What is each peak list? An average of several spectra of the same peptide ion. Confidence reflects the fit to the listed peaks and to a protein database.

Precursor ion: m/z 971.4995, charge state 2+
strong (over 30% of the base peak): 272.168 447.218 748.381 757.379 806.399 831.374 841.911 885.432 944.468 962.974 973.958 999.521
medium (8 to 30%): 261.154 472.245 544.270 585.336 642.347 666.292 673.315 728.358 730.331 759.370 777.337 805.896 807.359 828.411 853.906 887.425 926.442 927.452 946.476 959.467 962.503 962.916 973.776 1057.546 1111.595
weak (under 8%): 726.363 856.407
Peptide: FIADPEGTILGAN(deam)GLAEPR (very strong, 99%)
Modifications: deamidation on N13
Elemental formula: C86H136N22O29
Theoretical neutral mass: 1940.9844 Da
Bond coverage: 15 of 18
Marked peaks: 748.38 (y15^2), 885.43 (y9), 757.38 (y7), 447.22 (b4), 944.47 (b9), 272.17 (y2), 962.97 (p-17^2), 831.37 (b8), 1057.55 (b10), 642.35 (y6), 828.41 (y8), 673.32 (b6), 730.33 (b7), 261.15 (b2), 805.90 (y16^2), 1111.60 (y11), 472.25 (y4), 544.27 (b5), 926.44 (b9-18), 585.34 (y5)

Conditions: Origin (species): Zea mays. Fragmentation type: CID.